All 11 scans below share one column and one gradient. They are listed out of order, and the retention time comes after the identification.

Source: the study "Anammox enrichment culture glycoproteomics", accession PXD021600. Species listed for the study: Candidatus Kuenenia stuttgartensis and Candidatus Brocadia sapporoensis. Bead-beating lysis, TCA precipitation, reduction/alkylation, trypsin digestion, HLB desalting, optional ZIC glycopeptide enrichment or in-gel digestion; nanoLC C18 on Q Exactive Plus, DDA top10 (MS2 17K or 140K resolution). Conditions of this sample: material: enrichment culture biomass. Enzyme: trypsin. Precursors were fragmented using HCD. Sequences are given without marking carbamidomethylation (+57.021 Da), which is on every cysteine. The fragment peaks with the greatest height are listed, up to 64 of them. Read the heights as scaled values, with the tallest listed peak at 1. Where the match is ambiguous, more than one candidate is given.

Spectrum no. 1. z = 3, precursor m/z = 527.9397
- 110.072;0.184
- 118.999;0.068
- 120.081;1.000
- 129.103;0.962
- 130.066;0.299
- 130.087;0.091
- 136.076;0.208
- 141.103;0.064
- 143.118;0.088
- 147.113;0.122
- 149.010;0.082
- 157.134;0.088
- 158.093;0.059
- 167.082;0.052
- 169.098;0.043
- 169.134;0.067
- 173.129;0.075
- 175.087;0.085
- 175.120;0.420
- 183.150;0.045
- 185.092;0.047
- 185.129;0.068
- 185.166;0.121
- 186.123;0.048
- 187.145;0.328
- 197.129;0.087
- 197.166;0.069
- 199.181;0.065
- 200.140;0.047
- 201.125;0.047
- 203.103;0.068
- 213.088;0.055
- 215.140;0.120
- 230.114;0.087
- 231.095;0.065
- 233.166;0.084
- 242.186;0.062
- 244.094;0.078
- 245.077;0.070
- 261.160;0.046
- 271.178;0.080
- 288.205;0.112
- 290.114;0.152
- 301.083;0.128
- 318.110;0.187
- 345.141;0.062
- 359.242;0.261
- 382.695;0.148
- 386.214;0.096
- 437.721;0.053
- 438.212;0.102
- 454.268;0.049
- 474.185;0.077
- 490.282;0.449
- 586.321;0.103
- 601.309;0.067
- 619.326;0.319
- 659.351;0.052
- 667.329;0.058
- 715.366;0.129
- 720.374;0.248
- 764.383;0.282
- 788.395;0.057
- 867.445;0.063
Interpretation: KITQDEFTEMAIR
Certainty: very strong, 99%
Could also be: none found
Marked peaks: 120.081 immonium F, 490.282 y4+, 175.120 y1+, 619.326 y5+, 359.242 y3+, 720.374 y6+, 715.366 b6+, 288.205 y2+, 586.321 b5+, 271.178 y2-NH3+, 474.185 int(TQDE), 601.309 y5-H2O+, 867.445 y7+, 345.141 int(TQD), 242.186 b2+, 158.093 y1-NH3+, 454.268 b4-NH3+
Elution time: 58.0 minutes

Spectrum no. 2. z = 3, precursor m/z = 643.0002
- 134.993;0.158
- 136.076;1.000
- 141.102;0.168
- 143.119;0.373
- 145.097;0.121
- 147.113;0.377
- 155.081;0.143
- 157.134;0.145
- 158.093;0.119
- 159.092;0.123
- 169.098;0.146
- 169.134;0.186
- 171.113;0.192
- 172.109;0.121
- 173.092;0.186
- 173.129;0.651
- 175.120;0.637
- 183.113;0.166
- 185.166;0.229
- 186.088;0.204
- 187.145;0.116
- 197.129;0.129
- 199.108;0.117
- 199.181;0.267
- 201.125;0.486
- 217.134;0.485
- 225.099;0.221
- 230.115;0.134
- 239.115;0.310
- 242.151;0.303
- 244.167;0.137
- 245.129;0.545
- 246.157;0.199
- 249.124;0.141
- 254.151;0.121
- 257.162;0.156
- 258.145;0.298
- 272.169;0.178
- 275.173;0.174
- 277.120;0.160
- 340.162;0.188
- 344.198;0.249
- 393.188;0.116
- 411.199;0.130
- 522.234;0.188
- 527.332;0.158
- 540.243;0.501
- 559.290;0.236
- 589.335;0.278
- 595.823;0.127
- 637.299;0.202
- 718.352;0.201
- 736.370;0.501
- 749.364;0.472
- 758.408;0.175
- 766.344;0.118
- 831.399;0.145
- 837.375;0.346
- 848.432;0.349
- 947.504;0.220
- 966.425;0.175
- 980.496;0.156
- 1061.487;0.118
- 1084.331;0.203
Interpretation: THTAEPVPFVVCGSGIQK
Certainty: very strong, 99%
Could also be: none found
Marked peaks: 540.243 b5+, 736.370 b7+, 749.364 y7+, 147.113 y1+, 848.432 y8+, 239.115 b2+, 258.145 y2-NH3+, 589.335 y6+, 344.198 int(VPF), 947.504 y9+, 637.299 b6+, 718.352 b7-H2O+, 340.162 b3+, 522.234 b5-H2O+, 275.173 y2+, 257.162 y2-H2O+, 980.496 b9+, 831.399 y8-NH3+, 411.199 b4+, 393.188 b4-H2O+
Elution time: 55.8 minutes

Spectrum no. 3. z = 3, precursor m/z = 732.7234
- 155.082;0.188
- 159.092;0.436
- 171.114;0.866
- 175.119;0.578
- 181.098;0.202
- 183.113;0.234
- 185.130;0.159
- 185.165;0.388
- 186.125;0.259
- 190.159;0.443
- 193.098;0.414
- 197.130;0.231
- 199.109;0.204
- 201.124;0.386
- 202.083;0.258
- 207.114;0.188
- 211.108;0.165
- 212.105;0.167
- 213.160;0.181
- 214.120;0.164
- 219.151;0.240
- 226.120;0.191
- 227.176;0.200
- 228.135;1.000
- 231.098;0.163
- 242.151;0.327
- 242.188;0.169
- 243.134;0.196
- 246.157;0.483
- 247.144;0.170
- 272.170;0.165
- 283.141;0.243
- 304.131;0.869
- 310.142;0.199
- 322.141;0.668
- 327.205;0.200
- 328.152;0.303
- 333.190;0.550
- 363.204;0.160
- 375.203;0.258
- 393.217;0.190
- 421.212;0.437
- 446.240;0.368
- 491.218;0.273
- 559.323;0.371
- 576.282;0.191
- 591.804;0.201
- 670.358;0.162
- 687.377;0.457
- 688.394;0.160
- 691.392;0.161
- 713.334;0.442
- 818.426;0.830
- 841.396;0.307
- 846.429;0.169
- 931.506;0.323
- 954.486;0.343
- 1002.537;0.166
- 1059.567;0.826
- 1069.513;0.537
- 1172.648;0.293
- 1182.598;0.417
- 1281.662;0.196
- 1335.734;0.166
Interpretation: SSFVLPTEYLGAIMQLAEAR
Certainty: very strong, 99%
Could also be: none found
Marked peaks: 304.131 b3-H2O+, 818.426 y7+, 1059.567 y10+, 322.141 b3+, 175.119 y1+, 246.157 y2+, 687.377 y6+, 421.212 b4+, 559.323 y5+, 446.240 y4+, 242.151 int(LGA), 931.506 y8+, 328.152 int(PTE), 1172.648 y11+, 491.218 int(PTEY), 375.203 y3+, 310.142 int(PTE-H2O), 393.217 a4+, 1002.537 y9+, 1335.734 y12+, 670.358 y6-NH3+
Elution time: 107.9 minutes

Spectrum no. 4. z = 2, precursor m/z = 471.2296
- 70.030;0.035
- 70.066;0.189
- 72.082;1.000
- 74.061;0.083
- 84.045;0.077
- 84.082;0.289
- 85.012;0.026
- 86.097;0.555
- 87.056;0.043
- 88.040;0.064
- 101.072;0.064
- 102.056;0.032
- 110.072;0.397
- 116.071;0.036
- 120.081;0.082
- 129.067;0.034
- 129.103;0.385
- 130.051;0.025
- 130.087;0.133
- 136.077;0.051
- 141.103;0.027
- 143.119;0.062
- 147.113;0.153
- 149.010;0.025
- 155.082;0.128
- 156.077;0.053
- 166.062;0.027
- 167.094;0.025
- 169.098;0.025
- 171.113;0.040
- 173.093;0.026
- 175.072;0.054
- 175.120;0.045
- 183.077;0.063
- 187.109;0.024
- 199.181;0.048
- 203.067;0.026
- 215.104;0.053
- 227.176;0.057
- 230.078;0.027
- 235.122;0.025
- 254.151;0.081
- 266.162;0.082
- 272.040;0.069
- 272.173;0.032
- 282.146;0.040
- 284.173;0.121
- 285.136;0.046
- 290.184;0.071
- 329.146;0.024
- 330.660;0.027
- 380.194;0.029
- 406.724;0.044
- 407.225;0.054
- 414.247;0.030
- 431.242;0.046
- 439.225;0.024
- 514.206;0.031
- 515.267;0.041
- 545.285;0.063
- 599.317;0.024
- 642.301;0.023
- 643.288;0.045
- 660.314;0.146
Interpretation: (-17.03)-QAVDNFHK
Certainty: very strong, 99%
Could also be: none found
Marked peaks: 72.082 immonium V, 110.072 immonium H, 129.103 y1-H2O+, 84.082 immonium K-NH3, 147.113 y1+, 660.314 y5+, 130.087 y1-NH3+, 155.082 a2+, 284.173 y2+, 120.081 immonium F, 266.162 y2-H2O+, 254.151 a3+, 84.045 a1+, 101.072 immonium Q, 88.040 immonium D, 545.285 y4+, 183.077 b2+, 143.119 int(AV-CO), 215.104 int(VD), 431.242 y3+, 285.136 int(FH), 643.288 y5-NH3+, 87.056 immonium N, 282.146 b3+, 171.113 int(AV), 514.206 int(DNFH), 380.194 y6++, 330.660 y5++, 230.078 int(DN), 329.146 int(VDN), 187.109 int(VD-CO), 642.301 y5-H2O+
Elution time: 25.6 minutes

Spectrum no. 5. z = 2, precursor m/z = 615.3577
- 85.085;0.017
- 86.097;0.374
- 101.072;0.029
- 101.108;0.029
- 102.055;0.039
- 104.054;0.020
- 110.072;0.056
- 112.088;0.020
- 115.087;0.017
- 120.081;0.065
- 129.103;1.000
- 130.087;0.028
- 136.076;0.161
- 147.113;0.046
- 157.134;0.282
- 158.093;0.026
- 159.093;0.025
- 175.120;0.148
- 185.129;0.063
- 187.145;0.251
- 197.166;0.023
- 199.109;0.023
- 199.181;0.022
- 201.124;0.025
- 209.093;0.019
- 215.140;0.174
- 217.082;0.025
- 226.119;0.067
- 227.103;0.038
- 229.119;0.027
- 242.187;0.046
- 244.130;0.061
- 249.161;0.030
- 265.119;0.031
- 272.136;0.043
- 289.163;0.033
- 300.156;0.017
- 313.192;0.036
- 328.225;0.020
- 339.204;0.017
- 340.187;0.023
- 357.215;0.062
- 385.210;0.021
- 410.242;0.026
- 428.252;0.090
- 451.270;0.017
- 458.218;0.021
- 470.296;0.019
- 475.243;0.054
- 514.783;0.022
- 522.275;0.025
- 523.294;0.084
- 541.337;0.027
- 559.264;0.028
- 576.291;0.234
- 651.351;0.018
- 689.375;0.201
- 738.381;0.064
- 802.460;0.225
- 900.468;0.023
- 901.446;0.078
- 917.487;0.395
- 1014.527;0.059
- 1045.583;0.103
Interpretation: ALKDLITWNR
Certainty: very strong, 99%
Could also be: none found
Marked peaks: 917.487 y7+, 86.097 immonium L/I, 157.134 a2+, 187.145 int(IT-CO), 576.291 y4+, 802.460 y6+, 689.375 y5+, 215.140 int(IT), 175.120 y1+, 1045.583 y8+, 428.252 b4+, 523.294 y8++, 185.129 b2+, 357.215 int(LKD), 244.130 int(KD), 475.243 y3+, 242.187 int(LK), 272.136 y2-NH3+, 289.163 y2+, 101.108 immonium K, 559.264 y4-NH3+, 541.337 b5+, 229.119 int(DL), 410.242 b4-H2O+, 158.093 y1-NH3+, 201.124 int(DL-CO), 159.093 immonium W, 900.468 y7-NH3+, 514.783 y8-NH3++, 458.218 y3-NH3+, 328.225 int(LIT), 112.088 immonium R-NH3, 470.296 int(LKDL)
Elution time: 66.9 minutes

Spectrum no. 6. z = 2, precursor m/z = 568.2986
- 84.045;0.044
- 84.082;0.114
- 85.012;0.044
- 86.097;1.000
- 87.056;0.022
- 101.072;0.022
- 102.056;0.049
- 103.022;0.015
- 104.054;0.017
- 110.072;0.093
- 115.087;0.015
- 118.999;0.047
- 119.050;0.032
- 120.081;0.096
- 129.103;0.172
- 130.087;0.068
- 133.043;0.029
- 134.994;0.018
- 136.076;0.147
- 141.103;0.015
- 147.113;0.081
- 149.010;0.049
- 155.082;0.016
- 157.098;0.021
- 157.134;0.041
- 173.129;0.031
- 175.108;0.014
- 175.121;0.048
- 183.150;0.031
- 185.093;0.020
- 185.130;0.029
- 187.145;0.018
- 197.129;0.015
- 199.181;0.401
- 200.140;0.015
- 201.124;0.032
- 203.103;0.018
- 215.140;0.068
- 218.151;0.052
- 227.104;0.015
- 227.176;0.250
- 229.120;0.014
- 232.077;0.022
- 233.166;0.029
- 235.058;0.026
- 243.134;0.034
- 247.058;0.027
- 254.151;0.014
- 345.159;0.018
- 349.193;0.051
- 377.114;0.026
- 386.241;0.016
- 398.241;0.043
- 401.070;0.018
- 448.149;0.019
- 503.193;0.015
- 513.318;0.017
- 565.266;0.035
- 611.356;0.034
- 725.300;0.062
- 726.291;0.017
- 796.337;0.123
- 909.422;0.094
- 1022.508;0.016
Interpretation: ILIACSEMAK
Certainty: very strong, 99%
Could also be: none found
Marked peaks: 86.097 immonium L/I, 199.181 a2+, 227.176 b2+, 129.103 y1-H2O+, 796.337 y7+, 84.082 immonium K-NH3, 909.422 y8+, 147.113 y1+, 130.087 y1-NH3+, 725.300 y6+, 218.151 y2+, 349.193 y3+, 102.056 immonium E, 84.045 immonium E-H2O, 157.134 int(IA-CO), 565.266 y5+, 201.124 y2-NH3+, 133.043 immonium C(cam), 185.130 int(IA), 377.114 int(CSE), 232.077 int(AC), 448.149 int(ACSE), 345.159 int(IAC), 104.054 immonium M, 1022.508 y9+, 200.140 y2-H2O+
Elution time: 43.7 minutes

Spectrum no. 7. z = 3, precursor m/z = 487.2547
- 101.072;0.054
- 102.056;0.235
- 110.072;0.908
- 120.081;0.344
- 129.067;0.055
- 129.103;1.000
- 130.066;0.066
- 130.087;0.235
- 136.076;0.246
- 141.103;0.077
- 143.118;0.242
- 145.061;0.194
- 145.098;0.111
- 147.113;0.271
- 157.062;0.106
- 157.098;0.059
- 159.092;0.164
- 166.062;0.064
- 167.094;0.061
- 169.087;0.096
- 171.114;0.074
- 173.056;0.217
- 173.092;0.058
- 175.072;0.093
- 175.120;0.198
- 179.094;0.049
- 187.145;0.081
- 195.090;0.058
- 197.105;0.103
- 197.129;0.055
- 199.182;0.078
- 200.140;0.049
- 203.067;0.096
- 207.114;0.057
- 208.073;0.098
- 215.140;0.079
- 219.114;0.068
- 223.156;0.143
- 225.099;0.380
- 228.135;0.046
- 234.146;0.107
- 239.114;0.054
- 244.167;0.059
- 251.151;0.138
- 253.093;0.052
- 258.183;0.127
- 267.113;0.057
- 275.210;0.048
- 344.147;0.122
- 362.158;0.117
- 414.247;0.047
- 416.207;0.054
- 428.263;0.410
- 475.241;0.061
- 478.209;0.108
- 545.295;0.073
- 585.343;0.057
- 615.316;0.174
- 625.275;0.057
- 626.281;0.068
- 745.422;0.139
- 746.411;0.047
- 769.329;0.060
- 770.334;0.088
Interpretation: SHHLWVDHTLSK
Certainty: very strong, 99%
Could also be: none found
Marked peaks: 129.103 y1-H2O+, 110.072 immonium H, 225.099 b2+, 147.113 y1+, 130.087 y1-NH3+, 159.092 immonium W, 344.147 b3-H2O+, 362.158 b3+, 234.146 y2+, 197.105 a2+, 475.241 b4+, 585.343 y5+
Elution time: 27.2 minutes

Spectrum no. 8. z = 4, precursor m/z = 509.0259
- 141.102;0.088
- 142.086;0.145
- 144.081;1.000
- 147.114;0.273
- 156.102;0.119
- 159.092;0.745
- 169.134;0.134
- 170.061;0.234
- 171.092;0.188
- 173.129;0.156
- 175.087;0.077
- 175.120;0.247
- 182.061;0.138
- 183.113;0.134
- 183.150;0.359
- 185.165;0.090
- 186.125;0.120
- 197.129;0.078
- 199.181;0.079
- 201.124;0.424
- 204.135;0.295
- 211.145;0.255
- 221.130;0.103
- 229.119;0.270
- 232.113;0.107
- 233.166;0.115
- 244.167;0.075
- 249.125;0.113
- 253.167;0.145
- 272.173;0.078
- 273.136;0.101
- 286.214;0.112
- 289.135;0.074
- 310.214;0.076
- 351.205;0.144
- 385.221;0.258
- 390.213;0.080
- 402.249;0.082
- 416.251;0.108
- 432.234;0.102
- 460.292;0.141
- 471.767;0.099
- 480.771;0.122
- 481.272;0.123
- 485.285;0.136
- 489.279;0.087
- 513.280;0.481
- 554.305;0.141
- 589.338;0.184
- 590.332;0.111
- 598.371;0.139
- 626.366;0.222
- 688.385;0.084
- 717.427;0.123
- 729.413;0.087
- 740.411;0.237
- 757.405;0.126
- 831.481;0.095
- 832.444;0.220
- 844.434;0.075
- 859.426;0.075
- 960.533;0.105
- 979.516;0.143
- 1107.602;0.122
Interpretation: LRDQLNWFENRPLFGK
Certainty: very strong, 99%
Could also be: none found
Marked peaks: 159.092 immonium W, 513.280 b4+, 204.135 y2+, 147.114 y1+, 385.221 b3+, 740.411 b6+, 626.366 b5+, 253.167 b2-NH3+, 351.205 y3+, 554.305 y9++, 598.371 a5+, 485.285 a4+, 481.272 y8++ iso1, 480.771 y8++, 1107.602 y9+, 186.125 y2-H2O+, 416.251 y7++, 960.533 y8+, 471.767 y8-H2O++, 831.481 y7+
Elution time: 78.9 minutes

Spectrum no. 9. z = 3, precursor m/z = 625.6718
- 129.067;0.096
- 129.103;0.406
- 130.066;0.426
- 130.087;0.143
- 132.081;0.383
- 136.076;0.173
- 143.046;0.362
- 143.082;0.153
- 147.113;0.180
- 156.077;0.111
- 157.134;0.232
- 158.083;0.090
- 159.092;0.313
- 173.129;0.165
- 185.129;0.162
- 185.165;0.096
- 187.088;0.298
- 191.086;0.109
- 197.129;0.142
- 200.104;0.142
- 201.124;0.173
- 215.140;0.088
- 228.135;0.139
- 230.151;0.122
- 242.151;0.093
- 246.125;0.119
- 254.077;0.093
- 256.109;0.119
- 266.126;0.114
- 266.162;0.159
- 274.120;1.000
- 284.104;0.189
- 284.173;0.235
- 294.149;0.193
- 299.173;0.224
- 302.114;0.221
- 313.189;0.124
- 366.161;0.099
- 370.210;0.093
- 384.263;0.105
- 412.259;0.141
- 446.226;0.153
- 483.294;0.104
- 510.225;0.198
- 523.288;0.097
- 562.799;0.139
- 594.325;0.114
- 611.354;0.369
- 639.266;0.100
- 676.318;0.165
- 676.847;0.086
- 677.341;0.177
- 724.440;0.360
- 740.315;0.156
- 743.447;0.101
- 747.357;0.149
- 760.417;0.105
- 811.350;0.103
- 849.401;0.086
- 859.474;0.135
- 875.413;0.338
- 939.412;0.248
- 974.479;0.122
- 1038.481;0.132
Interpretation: LAGGIAQILVGAATESEM(+15.99)K
Certainty: very strong, 99%
Could also be: none found
Marked peaks: 129.103 y1-H2O+, 611.354 b7+, 724.440 b8+, 875.413 y9-CH4SO+, 939.412 y9+, 157.134 a2+, 299.173 b4+, 510.225 y4+, 294.149 y2+, 147.113 y1+, 676.318 y6-CH4SO+, 185.129 b2+, 740.315 y6+, 446.226 y4-CH4SO+, 747.357 y7-CH4SO+, 130.087 y1-NH3+, 200.104 int(GAA), 412.259 b5+, 228.135 int(GGI), 1038.481 y10+, 313.189 int(IAQ), 974.479 y10-CH4SO+, 230.151 y2-CH4SO+, 594.325 b7-NH3+, 384.263 a5+, 483.294 b6+, 811.350 y7+, 639.266 y5+, 370.210 int(GIAQ), 242.151 b3+
Elution time: 96.9 minutes

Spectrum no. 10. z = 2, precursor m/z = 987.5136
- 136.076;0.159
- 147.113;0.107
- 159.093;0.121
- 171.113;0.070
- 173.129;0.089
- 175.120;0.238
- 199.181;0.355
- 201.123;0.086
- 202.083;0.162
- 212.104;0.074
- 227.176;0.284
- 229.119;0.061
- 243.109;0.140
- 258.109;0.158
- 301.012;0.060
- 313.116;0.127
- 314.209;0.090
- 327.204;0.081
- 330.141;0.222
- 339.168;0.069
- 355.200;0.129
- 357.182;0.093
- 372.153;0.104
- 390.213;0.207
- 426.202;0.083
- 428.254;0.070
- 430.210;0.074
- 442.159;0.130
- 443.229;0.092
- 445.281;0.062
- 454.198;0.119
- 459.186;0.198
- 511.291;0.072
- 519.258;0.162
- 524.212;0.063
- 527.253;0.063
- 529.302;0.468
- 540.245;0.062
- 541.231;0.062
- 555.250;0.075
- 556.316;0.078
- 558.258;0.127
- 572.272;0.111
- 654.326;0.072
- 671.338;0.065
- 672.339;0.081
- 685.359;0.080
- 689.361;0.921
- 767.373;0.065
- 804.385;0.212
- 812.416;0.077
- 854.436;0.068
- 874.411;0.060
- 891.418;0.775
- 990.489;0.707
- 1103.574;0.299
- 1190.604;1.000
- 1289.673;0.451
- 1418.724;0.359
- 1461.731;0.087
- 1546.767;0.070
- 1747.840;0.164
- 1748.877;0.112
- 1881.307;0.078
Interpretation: IISNQEVSIVSDGIETNR
Certainty: very strong, 99%
Could also be: none found
Marked peaks: 1190.604 y11+, 689.361 y6+, 891.418 y8+, 990.489 y9+, 1289.673 y12+, 1418.724 y13+, 199.181 a2+, 1103.574 y10+, 227.176 b2+, 175.120 y1+, 330.141 int(SNQ), 804.385 y7+, 390.213 y3+, 459.186 int(SNQE), 1747.840 y16+, 519.258 y4+, 202.083 int(SN), 258.109 int(QE), 243.109 int(NQ), 372.153 int(NQE), 443.229 int(ISNQ), 314.209 b3+, 173.129 int(IS-CO), 201.123 int(IS), 672.339 y6-NH3+, 685.359 b6+, 556.316 b5+, 171.113 int(GI), 428.254 b4+, 1546.767 y14+, 854.436 b8-NH3+, 671.338 y6-H2O+, 229.119 int(EV), 874.411 y16++
Elution time: 71.8 minutes

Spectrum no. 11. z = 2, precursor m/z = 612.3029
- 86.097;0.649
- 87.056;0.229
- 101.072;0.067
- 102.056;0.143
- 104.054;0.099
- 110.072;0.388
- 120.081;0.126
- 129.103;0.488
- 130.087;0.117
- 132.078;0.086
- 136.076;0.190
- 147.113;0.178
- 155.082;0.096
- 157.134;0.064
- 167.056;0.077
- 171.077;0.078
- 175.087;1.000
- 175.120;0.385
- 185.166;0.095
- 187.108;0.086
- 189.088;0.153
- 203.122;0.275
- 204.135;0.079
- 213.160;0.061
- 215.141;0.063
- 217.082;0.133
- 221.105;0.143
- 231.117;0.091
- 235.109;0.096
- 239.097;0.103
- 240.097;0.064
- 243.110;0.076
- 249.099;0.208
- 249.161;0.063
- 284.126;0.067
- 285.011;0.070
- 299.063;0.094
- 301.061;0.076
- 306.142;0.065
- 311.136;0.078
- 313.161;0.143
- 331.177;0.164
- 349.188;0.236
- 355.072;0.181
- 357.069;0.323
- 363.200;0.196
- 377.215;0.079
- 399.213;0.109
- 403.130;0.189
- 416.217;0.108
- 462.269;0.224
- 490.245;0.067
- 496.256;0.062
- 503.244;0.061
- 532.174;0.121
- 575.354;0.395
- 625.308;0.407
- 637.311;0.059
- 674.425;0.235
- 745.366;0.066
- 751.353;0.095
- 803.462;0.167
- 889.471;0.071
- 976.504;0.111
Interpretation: ESGM(+15.99)EVIVSTR
Certainty: very strong, 99%
Could also be: none found
Marked peaks: 86.097 immonium L/I, 575.354 y5+, 175.120 y1+, 674.425 y6+, 462.269 y4+, 363.200 y3+, 403.130 b4-H2O+, 803.462 y7+, 189.088 a2+, 102.056 a1+, 217.082 b2+, 532.174 b5-H2O+, 104.054 immonium M
Elution time: 29.9 minutes